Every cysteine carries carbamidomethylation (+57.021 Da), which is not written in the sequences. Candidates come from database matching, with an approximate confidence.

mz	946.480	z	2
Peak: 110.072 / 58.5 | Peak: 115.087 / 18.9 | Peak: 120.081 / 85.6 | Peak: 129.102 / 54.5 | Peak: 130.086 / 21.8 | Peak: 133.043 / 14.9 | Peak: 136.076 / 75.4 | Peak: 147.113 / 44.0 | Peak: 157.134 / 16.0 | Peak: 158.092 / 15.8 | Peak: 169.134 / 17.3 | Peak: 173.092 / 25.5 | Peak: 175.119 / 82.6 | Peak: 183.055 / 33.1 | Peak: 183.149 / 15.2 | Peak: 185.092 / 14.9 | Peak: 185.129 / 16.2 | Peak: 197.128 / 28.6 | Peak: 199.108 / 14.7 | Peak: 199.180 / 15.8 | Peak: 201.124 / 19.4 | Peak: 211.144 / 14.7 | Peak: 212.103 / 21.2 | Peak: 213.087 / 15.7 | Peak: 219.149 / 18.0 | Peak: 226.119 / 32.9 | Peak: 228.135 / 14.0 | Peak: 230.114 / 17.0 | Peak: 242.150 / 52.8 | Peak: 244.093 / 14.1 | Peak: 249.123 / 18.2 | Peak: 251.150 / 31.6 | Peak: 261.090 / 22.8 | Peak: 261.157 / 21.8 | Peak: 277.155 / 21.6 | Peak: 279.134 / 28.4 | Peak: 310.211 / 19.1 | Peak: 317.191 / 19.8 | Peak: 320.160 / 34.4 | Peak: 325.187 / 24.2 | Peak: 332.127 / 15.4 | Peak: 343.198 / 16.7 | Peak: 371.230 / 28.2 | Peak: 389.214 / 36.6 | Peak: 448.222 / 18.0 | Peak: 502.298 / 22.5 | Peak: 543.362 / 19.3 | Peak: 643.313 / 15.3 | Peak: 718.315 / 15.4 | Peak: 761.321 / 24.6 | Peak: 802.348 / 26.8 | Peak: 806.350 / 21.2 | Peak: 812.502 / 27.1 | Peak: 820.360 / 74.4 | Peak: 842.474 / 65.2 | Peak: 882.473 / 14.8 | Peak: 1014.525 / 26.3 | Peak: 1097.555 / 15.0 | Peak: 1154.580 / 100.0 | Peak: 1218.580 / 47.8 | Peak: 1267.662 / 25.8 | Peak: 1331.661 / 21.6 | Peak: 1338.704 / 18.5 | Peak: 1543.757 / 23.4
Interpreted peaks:
ion	m/z
y1+	175.12
y3+	317.19
y5+	543.36
y8+	842.47
y10+	1014.53
y12+	1218.58
y13+	1331.66
b2+	242.15
b3+	343.20
y1-NH3+	158.09
y11-CH4SO+	1097.56
y12-CH4SO+	1154.58
y13-CH4SO+	1267.66
y14-CH4SO+	1338.70
b3-H2O+	325.19
int. TFA	320.16
int. QTFA	448.22
Imm-F	120.08
Putative peptide: IQTFAIGM[+15.9949]GDSPDLIAAR
Match confidence: 99%
Modifications: oxidation on M8; Calculated mass: 1890.9509 Da; Explained intensity: 37%; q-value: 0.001; Measured neutral mass: 1890.945 Da; Order taken from the database: I1-Q2, F4-A5, G7-M8, G9-D10, S11-D13

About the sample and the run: Organisms in this study: Spodoptera frugiperda and Trichoplusia ni. Sample details: strain: Sf21; material: cells; extract: tryptic peptides, high pH reversed-phase prefractionated; method: MaxQuant Andromeda peak list, HCD FTMS. Protein cleavage by trypsin. Where isotope peaks gave a fragment's charge, it was converted to its singly charged m/z.